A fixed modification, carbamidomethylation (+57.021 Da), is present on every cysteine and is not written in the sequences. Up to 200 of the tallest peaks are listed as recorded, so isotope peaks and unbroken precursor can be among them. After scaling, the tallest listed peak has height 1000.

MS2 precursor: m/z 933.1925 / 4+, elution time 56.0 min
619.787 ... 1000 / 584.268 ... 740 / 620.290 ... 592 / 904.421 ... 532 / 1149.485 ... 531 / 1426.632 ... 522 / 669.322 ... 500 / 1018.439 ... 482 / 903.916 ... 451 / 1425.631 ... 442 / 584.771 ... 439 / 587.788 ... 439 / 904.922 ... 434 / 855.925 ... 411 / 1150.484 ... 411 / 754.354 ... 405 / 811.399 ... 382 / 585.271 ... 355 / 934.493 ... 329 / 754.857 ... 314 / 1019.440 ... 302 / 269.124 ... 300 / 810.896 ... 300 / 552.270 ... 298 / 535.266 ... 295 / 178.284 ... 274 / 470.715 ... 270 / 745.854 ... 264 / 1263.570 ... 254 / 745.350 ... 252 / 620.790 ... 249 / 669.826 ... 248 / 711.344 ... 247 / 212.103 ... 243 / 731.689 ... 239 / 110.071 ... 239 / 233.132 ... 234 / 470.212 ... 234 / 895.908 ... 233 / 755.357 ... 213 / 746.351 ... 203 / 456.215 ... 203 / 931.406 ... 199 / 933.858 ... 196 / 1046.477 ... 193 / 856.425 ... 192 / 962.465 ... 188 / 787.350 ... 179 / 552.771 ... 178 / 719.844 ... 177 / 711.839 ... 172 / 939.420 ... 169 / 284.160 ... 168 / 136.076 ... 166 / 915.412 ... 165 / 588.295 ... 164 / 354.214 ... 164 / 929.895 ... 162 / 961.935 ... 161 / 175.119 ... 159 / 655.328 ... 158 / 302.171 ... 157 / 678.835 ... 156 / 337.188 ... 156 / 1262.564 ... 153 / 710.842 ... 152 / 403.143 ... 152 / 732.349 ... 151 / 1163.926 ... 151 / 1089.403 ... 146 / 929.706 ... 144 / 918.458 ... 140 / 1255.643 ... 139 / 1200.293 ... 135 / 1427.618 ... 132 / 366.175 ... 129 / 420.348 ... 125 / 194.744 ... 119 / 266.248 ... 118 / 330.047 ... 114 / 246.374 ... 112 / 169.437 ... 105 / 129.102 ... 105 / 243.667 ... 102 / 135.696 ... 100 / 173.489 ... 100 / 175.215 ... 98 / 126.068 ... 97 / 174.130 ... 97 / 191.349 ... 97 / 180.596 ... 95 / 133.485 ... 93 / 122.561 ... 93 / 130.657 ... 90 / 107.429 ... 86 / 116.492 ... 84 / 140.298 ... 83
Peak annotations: 110.071 imm H, 136.076 imm Y, 175.119 y1, 212.103 int. PN, 233.132 a2, 269.124 int. PNG, 284.160 int. TSL-H2O, 302.171 int. TSL, 366.175 int. HLD, 470.212 b8(2+), 470.715 b8(2+) M+1, 535.266 y4, 584.268 b10(2+), 584.771 b10(2+) M+1, 585.271 b10(2+) M+2, 619.787 b11(2+), 620.290 b11(2+) M+1, 620.790 b11(2+) M+2, 669.322 b12(2+), 669.826 b12(2+) M+1, 710.842 b13-H2O(2+), 711.344 b13-H2O(2+) M+1, 711.839 b13-H2O(2+) M+2, 719.844 b13(2+), 754.354 b14-H2O(2+), 754.857 b14-H2O(2+) M+1, 755.357 b14-H2O(2+) M+2, 787.350 y6, 810.896 b15-H2O(2+), 811.399 b15-H2O(2+) M+1, 903.916 y16(2+), 904.421 y16(2+) M+1, 904.922 y16(2+) M+2, 931.406 y8, 939.420 b8, 962.465 b18(2+), 1018.439 y9, 1019.440 y9 M+1, 1046.477 y19(2+), 1149.485 y10, 1150.484 y10 M+1, 1262.564 y11, 1425.631 y12, 1426.632 y12 M+1
Rank 1: M(+15.99)IHSM(+15.99)VAHLDAVTSLAVDPNGIYLMSGSHDCSIR [fairly high, 90%]
Modified residues: oxidation on M1 and oxidation on M5; Formula: C157H253N45O52S4; Intensity explained: 62%; Backbone bonds with an ion: 15 of 33; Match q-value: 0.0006; Taxon: Homo sapiens; Residues the ladder does not order: M1-H8, L9-D10, S14-L15, A16-D18, P19-I22, G27-S28, H29-D30, C31-I33

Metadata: The sample material stems from Homo sapiens. Purified dynactin crosslinked with BS3, acetone precipitated, reduced, alkylated, Lys-C/trypsin digested; crosslinks enriched by SCX or peptide SEC fractionation; nanoLC on 50 cm EASY-Spray column, Orbitrap Fusion Lumos data-dependent acquisition. Conditions of this sample: run type: fraction series; material: purified dynactin complex from brain; treatment: BS3 crosslinking; dose: 1.5 mM BS3; time: 2 hours crosslinking at 4 °C; extract: strong cation exchange crosslink enrichment; fraction: SCX fractions 24-27. Proteins were cut into peptides with trypsin. Note that the instrument was Orbitrap Fusion Lumos.